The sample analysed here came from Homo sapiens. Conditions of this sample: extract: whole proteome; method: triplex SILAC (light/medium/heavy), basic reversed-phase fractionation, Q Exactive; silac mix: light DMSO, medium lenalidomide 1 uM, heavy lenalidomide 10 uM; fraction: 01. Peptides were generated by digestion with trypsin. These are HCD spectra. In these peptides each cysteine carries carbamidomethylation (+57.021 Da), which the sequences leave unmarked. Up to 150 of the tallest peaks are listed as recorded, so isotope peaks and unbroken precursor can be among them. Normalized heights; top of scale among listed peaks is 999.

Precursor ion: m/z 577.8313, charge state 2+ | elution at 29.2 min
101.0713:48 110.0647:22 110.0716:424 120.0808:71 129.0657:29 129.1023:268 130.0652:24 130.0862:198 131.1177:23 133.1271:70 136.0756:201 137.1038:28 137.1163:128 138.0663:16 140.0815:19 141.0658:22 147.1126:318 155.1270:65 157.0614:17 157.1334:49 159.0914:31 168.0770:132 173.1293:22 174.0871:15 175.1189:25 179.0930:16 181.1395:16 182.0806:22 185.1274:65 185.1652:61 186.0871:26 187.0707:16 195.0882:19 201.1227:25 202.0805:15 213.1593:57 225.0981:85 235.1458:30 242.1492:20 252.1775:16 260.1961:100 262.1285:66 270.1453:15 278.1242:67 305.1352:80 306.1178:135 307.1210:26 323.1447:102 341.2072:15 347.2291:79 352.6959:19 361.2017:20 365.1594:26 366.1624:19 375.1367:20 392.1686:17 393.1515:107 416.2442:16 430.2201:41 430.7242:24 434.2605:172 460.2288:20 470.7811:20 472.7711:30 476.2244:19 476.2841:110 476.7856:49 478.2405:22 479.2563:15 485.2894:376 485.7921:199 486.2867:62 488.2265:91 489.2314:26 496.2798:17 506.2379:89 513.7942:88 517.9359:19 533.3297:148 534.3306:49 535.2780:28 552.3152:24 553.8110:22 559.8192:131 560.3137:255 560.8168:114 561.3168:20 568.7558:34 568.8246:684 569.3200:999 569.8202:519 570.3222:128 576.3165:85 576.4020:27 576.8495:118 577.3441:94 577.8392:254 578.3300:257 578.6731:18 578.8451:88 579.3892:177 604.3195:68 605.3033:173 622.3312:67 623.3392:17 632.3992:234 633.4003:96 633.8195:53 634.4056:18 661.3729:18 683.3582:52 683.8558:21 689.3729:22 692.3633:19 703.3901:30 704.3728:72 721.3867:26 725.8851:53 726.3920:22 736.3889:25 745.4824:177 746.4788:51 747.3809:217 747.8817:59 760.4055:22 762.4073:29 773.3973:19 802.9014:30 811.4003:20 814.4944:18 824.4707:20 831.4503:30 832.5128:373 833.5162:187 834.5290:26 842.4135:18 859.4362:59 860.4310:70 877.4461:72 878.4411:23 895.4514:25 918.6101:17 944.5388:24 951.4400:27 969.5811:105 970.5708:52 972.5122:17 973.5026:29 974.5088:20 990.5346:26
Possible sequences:
1) QGHSIVVSSLK (confident, 99%)
Precursor mass error: +2.2 ppm; Explained intensity: 63%; Bonds covered: 10 of 10; From protein: TELO2-interacting protein 1 homolog (TTI1, O43156); Protein's organism: Homo sapiens
Matched peaks: 147.1126 y1, 260.1961 y2, 347.2291 y3, 434.2605 y4, 533.3297 y5, 632.3992 y6, 745.4824 y7, 832.5128 y8, 969.5811 y9, 485.2894 y9²⁺, 513.7942 y10²⁺, 186.0871 b2, 323.1447 b3, 622.3312 b6, 361.2017 b7²⁺, 895.4514 b9, 129.1023 y1-H2O, 130.0862 y1-NH3, 416.2442 y4-H2O, 814.4944 y8-H2O, 476.2841 y9-H2O²⁺, 168.0770 b2-H2O, 305.1352 b3-H2O, 306.1178 b3-NH3, 392.1686 b4-H2O, 393.1515 b4-NH3, 506.2379 b5-NH3, 604.3195 b6-H2O, 605.3033 b6-NH3, 703.3901 b7-H2O, 704.3728 b7-NH3, 877.4461 b9-H2O, 990.5346 b10-H2O, 101.0713 a1, 568.8246 prec-H2O²⁺, 569.3200 prec-NH3²⁺, 173.1293 SI-CO internal, 185.1652 IV-CO internal, 195.0882 GH internal, 201.1227 SI internal, 213.1593 IV internal, 225.0981 HS internal, 110.0716 Imm-H, 307.1210 b3-NH3+i, 476.7856 y9-H2O²⁺+i, 485.7921 y9²⁺+i, 534.3306 y5+i, 569.8202 prec-NH3²⁺+i, 570.3222 prec-NH3²⁺+2i, 623.3392 b6+i, 633.4003 y6+i, 634.4056 y6+2i, 746.4788 y7+i, 833.5162 y8+i